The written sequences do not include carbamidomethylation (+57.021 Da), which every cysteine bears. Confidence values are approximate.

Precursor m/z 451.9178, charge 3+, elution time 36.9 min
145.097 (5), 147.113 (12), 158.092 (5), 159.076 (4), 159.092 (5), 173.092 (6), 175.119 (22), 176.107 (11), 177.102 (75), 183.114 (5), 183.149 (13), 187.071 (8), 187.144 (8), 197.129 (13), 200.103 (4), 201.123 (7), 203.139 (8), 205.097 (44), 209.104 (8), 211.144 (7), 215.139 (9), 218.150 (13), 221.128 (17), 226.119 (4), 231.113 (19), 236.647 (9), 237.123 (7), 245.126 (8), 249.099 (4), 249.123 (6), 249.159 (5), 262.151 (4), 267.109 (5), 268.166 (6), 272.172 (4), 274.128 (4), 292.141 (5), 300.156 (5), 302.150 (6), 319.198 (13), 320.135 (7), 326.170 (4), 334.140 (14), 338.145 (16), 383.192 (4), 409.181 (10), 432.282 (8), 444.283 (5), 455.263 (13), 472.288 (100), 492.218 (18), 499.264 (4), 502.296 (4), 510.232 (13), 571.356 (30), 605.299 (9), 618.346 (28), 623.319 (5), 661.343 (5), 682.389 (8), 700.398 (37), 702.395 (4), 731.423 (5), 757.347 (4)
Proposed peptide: AEHATLLGELTAK (confident)
PTMs: none; Calculated mass: 1352.7300 Da; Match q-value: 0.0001; Species: Madurella mycetomatis; Precursor neutral mass: 1352.732 Da; Stretches of unproven order: A1-H3, G8-E9
Fragment ions: y1 +K (147.113), y2 +A (218.150), y3 +T (319.198), y4 +L (432.282), y6 +GE (618.346), y7 +L (731.423), b3 +AEH (338.145), b4 +A (409.181), b4^2 (205.097), b5 +T (510.232), b6 +L (623.319), y2-17 (201.123), b3-18 (320.135), b5-18 (492.218), b6-18 (605.299), a2 (173.092), internal LGE (300.156)

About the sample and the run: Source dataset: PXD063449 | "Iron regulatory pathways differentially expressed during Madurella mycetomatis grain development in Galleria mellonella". Biological source: Madurella mycetomatis. Conditions of this sample: strain: MM55; material: mycelia; treatment: iron limitation; time: 7 days; medium: iron-deplete yeast nitrogen base with glucose and glutamine, pH 6.5; extract: SDS lysate, FASP tryptic digest. Enzyme: trypsin. Instrument: Q Exactive, HCD.